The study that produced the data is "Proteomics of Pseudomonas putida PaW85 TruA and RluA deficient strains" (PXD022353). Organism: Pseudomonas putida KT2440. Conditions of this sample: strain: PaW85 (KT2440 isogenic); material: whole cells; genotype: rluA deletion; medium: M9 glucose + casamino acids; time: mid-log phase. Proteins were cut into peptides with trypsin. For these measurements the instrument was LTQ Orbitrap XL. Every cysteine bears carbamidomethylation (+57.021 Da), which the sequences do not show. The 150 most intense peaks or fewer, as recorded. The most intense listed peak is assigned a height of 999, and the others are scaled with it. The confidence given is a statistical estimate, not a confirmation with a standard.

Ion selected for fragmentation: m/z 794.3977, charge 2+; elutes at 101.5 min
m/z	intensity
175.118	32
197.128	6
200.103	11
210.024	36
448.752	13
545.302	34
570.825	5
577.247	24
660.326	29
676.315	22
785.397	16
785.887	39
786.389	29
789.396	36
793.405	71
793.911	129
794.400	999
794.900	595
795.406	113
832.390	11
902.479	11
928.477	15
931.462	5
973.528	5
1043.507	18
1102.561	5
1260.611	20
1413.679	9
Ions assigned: 175.118 -> y1, 577.247 -> y6, 676.315 -> y7, 789.396 -> y8, 902.479 -> y9, 973.528 -> y10, 1102.561 -> y11, 1260.611 -> y13, 200.103 -> b2, 1413.679 -> b15, 785.397 -> p-H2O++, 785.887 -> p-NH3++, 794.400 -> p++, 786.389 -> p-NH3++ isotope, 794.900 -> p++ isotope, 795.406 -> p++ 2nd isotope
Call: AQQGTEALLVCGGGAR (confident, 99%)
Modifications: only the fixed ones
Calculated mass: 1586.7835 Da
Intensity explained: 84%
Bond coverage: 9 of 15
Protein's organism: Pseudomonas putida
Residues the ladder does not order: A1-Q2, G4-T5, C11-A15